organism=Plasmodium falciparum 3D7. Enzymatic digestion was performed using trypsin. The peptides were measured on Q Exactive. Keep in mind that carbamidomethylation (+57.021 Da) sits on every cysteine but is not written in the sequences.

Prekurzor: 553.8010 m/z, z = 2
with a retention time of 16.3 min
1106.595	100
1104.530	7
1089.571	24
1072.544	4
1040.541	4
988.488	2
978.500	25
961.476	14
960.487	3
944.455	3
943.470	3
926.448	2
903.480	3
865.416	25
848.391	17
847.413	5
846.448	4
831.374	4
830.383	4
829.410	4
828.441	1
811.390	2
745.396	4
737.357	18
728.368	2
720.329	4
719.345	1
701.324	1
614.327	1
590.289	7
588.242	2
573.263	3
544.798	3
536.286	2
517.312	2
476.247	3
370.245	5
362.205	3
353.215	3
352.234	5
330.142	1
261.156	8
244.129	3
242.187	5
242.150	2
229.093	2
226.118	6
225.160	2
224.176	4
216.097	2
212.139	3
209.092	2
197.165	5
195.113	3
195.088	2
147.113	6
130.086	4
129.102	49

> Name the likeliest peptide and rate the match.
KLQFNNTNK - 99%

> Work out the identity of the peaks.
147.113 -> y1, 261.156 -> y2, 362.205 -> y3, 476.247 -> y4, 590.289 -> y5, 737.357 -> y6, 865.416 -> y7, 978.500 -> y8, 242.187 -> b2, 370.245 -> b3, 517.312 -> b4, 745.396 -> b6, 846.448 -> b7, 960.487 -> b8, 129.102 -> y1-H2O, 130.086 -> y1-NH3, 244.129 -> y2-NH3, 573.263 -> y5-NH3, 719.345 -> y6-H2O, 720.329 -> y6-NH3, 847.413 -> y7-H2O, 848.391 -> y7-NH3, 961.476 -> y8-NH3, 224.176 -> b2-H2O, 225.160 -> b2-NH3, 352.234 -> b3-H2O, 353.215 -> b3-NH3, 614.327 -> b5-NH3, 728.368 -> b6-NH3, 828.441 -> b7-H2O, 943.470 -> b8-NH3, 544.798 -> parent-H2O(2+), 1106.595 -> parent, 216.097 -> NT internal, 229.093 -> NN internal, 242.150 -> LQ internal, 330.142 -> NNT internal

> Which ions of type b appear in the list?
b2, b3, b4, b6, b7 and b8.

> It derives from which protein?
Rhoptry-associated membrane antigen (PF3D7_0707300, C0H4M0), residues 667 to 675.

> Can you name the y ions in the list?
y1, y2, y3, y4, y5, y6, y7 and y8.

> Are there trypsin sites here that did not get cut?
The count is 1, after K1.